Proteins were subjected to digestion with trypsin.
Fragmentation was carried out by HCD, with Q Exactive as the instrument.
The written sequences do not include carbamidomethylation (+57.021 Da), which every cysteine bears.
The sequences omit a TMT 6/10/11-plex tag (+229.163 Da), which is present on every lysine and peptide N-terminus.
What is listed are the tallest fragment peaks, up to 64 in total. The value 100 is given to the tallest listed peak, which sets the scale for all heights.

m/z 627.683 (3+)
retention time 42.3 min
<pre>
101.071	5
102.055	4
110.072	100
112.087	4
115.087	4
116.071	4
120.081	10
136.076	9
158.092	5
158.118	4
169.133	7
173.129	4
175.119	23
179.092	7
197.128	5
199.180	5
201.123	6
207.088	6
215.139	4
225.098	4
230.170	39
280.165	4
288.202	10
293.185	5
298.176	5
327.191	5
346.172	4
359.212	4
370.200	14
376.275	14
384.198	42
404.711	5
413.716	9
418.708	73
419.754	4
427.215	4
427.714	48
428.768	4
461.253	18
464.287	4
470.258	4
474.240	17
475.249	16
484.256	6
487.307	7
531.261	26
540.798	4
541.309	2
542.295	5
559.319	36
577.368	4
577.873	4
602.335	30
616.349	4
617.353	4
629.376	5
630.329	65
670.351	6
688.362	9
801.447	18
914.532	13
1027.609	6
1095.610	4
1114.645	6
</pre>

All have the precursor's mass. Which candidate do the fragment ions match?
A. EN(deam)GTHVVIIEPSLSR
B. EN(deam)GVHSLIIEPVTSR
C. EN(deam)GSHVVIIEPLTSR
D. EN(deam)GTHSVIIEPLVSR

Answer: B
Counting the matched b and y ions gives 11 for A, 16 for B, 6 for C and 4 for D.

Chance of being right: 99%
Assignments: 110.072 = H immonium; 418.708 = b6-18^2; 630.329 = b4; 427.714 = b6^2; 384.198 = b5^2; 230.170 = tag ion; 559.319 = y5; 602.335 = a4; 531.261 = b3; 175.119 = y1; 801.447 = y7; 474.240 = b2; 475.249 = b7-18^2; 914.532 = y8; 688.362 = y6; 169.133 = internal PV-28; 1114.645 = y10; 207.088 = internal HS-18; 1027.609 = y9; 484.256 = b7^2; 201.123 = internal SL; 670.351 = y6-18; 158.092 = y1-17; 542.295 = y5-17; 298.176 = internal PVT; 197.128 = internal PV; 346.172 = y3-17; 617.353 = y11-18^2; 359.212 = b1; 102.055 = E immonium; 427.215 = internal EPVT; 280.165 = y5^2; 225.098 = internal HS; 540.798 = b8^2; 173.129 = internal SL-28; 112.087 = R-17 immonium; 541.309 = y5-18